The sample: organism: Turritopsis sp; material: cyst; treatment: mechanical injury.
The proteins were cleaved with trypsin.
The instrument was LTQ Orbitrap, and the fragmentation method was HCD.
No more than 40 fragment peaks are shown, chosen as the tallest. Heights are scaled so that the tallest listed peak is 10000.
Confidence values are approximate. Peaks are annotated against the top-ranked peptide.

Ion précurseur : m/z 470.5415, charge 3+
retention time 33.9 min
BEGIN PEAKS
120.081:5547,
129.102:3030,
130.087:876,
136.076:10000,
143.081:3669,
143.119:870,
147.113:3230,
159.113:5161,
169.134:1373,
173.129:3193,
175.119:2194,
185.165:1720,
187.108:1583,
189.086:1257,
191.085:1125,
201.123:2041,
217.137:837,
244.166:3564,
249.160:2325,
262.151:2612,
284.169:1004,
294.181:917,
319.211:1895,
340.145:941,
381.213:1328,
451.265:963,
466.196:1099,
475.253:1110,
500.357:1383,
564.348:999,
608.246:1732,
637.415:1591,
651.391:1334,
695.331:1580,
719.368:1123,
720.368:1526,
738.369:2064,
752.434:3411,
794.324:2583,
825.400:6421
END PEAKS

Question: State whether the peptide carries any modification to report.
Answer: Yes, list carbamidomethylation on C8.

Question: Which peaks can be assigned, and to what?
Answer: imm Y 136.076, y1 175.119, a2 249.160, y2 262.151, internal AMH 340.145, y7^2 466.196, y5 608.246, y6 794.324

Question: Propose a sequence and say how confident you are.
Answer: IYAMHWAC[+57.0215]DSR
Chance of being right: 99%

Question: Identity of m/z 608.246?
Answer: m/z: 608.246 | Ion: y5 | Description: the last 5 residues (ACDSR), charge 1+

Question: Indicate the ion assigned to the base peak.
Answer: The peak at m/z 136.076 is imm Y: the immonium ion of tyrosine.

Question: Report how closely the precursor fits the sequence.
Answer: The error is +0.7 ppm, given a calculated m/z of 470.5412.